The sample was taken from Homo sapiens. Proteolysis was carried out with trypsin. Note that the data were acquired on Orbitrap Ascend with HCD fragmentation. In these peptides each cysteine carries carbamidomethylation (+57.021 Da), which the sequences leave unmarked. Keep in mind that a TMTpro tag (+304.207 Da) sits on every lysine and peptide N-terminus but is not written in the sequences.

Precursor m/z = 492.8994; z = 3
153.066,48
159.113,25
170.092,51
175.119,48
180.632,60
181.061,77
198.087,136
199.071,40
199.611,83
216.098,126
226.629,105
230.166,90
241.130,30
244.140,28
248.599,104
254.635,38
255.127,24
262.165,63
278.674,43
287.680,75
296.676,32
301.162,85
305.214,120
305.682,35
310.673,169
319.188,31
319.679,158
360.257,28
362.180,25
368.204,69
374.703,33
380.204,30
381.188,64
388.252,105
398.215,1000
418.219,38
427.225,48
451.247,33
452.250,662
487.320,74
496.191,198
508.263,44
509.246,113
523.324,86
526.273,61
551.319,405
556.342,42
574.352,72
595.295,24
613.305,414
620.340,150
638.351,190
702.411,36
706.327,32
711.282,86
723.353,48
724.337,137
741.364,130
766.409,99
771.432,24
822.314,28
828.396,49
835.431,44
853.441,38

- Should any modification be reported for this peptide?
  Yes. Modification entry: oxidation on M1 and phosphorylation on S9.

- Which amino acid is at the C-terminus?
  R, that is, arginine.

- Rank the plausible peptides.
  {"M(+15.99)VSQSQPGS(+79.97)R": "very high, 99%"}

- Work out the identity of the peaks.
  y1 = 175.12; SQ-H2O internal = 198.09; y4-H3PO4++ = 199.61; SQ internal = 216.10; y2-H3PO4 = 244.14; y4++ = 248.60; y3-H3PO4 = 301.16; tag ion = 305.21; y4-H3PO4 = 398.22; b1 = 452.25; b2-CH4SO = 487.32; y4 = 496.19; a2 = 523.32; y5-H3PO4 = 526.27; b2 = 551.32; b3-CH4SO = 574.35; y6-H3PO4 = 613.31; b3-H2O = 620.34; b3 = 638.35; b4-CH4SO = 702.41; y6 = 711.28; y7-H3PO4 = 741.36; b4 = 766.41; y7-NH3 = 822.31; y8-H3PO4 = 828.40; b5-H2O = 835.43; b5 = 853.44

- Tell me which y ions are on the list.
  y1, y4 and y6.